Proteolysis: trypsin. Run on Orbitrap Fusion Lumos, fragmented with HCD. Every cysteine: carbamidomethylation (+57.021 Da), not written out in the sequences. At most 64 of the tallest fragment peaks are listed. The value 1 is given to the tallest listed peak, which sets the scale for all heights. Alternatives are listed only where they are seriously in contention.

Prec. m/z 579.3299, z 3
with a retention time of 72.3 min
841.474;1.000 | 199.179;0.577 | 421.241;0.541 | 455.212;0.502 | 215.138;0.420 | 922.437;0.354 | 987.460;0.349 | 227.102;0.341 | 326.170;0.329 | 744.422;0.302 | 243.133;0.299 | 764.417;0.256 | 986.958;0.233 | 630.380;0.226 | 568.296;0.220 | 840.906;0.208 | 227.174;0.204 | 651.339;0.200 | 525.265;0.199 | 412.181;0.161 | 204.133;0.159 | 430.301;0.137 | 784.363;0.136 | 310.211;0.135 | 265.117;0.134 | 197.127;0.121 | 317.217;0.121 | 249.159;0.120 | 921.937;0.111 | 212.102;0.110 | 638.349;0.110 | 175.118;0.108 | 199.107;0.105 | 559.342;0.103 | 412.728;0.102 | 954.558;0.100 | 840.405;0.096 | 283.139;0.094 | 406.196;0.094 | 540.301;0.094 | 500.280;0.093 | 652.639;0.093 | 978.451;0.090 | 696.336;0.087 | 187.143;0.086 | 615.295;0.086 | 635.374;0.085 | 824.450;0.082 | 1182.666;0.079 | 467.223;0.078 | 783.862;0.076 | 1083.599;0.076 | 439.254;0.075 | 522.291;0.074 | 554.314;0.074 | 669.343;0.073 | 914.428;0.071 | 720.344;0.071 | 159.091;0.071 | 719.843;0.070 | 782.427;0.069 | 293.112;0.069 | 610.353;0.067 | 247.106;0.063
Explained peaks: 187.143 -> a2, 197.127 -> b2-H2O, 204.133 -> y2, 215.138 -> b2, 283.139 -> internal PNA, 310.211 -> b3-H2O, 317.217 -> y3, 326.170 -> internal PEV, 412.181 -> internal PNAE, 412.728 -> y8-NH3(2+), 421.241 -> y8(2+), 430.301 -> y4, 439.254 -> internal IPEV, 455.212 -> internal PEVE, 525.265 -> internal PNAEL, 554.314 -> b5, 559.342 -> y5, 568.296 -> internal PEVEL, 630.380 -> y6, 635.374 -> b6-H2O, 638.349 -> internal PNAELL, 744.422 -> y7, 764.417 -> b7-H2O, 782.427 -> b7, 824.450 -> y8-NH3, 841.474 -> y8, 954.558 -> y9, 1083.599 -> y10, 1182.666 -> y11
ID: LTIPEVELPNAELLGK
Chance of being right: 0.99
Molecular formula: C79H134N18O25
Mass error: -5.1 ppm
Matched intensity: 54%
Backbone bonds with an ion: 11 of 15
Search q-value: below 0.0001